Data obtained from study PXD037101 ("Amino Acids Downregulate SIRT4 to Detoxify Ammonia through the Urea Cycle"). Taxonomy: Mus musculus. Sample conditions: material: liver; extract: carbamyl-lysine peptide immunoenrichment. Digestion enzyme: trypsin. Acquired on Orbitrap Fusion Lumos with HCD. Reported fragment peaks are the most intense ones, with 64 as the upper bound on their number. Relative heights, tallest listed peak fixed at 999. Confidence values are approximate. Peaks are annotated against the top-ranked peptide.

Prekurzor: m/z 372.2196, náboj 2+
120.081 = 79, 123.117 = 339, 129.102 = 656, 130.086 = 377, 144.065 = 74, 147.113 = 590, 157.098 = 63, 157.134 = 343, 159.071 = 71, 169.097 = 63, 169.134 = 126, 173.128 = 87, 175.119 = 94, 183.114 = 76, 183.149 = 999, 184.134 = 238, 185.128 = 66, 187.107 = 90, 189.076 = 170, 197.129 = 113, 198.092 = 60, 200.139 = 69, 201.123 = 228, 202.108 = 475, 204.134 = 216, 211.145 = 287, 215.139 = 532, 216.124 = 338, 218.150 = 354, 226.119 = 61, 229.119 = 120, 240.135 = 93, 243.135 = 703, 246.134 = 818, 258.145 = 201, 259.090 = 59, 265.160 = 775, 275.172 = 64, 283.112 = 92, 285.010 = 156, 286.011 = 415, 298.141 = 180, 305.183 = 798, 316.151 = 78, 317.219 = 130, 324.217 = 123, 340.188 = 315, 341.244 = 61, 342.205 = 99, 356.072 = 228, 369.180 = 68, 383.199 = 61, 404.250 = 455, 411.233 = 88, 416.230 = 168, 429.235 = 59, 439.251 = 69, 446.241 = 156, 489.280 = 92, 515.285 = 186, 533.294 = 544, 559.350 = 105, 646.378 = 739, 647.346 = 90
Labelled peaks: 147.113 y(1)+ | 218.150 y(2)+ | 305.183 y(3)+ | 533.294 y(5)+ | 646.378 y(6)+ | 211.145 b(2)+ | 439.251 b(4)+ | 129.102 y(1)-H2O+ | 130.086 y(1)-NH3+ | 200.139 y(2)-H2O+ | 201.123 y(2)-NH3+ | 515.285 y(5)-H2O+ | 258.145 y(5)-H2O++ | 183.149 a(2)+ | 298.141 int(VES-H2O) | 316.151 int(VES) | 342.205 int(IVE) | 429.235 int(IVES)
Suggested sequence: PIVESAK 0.80